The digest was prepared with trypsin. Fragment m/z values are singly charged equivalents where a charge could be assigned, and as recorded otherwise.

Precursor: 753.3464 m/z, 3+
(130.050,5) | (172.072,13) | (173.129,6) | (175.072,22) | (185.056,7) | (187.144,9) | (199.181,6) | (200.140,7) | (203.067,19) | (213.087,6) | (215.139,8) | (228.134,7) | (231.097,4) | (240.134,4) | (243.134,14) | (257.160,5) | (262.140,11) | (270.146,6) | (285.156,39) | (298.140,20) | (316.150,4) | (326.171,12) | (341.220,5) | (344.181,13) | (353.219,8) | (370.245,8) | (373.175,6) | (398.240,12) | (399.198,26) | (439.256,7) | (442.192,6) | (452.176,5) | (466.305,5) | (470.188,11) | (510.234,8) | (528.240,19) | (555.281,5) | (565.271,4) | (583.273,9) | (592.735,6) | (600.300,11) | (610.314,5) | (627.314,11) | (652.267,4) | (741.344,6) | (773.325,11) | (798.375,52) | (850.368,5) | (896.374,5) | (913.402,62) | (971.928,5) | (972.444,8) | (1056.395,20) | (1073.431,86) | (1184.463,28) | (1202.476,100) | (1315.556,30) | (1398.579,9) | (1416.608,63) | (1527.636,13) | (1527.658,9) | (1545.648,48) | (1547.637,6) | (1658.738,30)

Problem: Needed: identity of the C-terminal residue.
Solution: K, that is, lysine.

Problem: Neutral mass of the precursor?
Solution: 2257.017 Da; that is (m/z − 1.00728) times 3.

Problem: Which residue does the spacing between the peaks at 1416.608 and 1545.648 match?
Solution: A residue mass of 129.043, that of glutamate (E), matches the observed gap of 129.040.

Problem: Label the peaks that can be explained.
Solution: 262.140 -> y2 +DK; 399.198 -> y3 +H; 528.240 -> y4 +E; 627.314 -> y5 +V; 741.344 -> y6 +N; 798.375 -> y7 +G; 913.402 -> y8 +N[Deamidated]; 1073.431 -> y9 +C[Carbamidomethyl]; 1202.476 -> y10 +E; 1315.556 -> y11 +I; 1416.608 -> y12 +T; 1545.648 -> y13 +E; 773.325 -> y13^2; 1658.738 -> y14 +I; 203.067 -> b2 +DS; 316.150 -> b3 +L; 373.175 -> b4 +G; 600.300 -> b6 +NL; 510.234 -> y4-18; 896.374 -> y8-17; 1056.395 -> y9-17; 1184.463 -> y10-18; 592.735 -> y10-18^2; 1398.579 -> y12-18; 1527.636 -> y13-18; 185.056 -> b2-18; 298.140 -> b3-18; 470.188 -> b5-17; 583.273 -> b6-17; 175.072 -> a2; 172.072 -> GN internal; 187.144 -> TI-28 internal; 200.140 -> NL-28 internal; 213.087 -> ET-18 internal; 215.139 -> TI internal; 228.134 -> NL internal; 231.097 -> ET internal; 243.134 -> IE internal; 285.156 -> LGN internal; 326.171 -> IET-18 internal; 341.220 -> NLI internal; 344.181 -> IET internal; 398.240 -> LGNL internal

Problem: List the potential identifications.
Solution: DSLGNLIETIEC[Carbamidomethyl]N[Deamidated]GNVEHDK - 0.98

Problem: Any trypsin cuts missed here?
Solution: Zero missed sites.

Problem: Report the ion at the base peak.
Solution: The peak at m/z 1202.476 is the ion y10, which here means the last 10 residues (ECNGNVEHDK), charge 1+.

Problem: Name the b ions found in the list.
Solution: b2, b3, b4 and b6.

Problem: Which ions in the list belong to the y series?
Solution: y2, y3, y4, y5, y6, y7, y8, y9, y10, y11, y12, y13 and y14.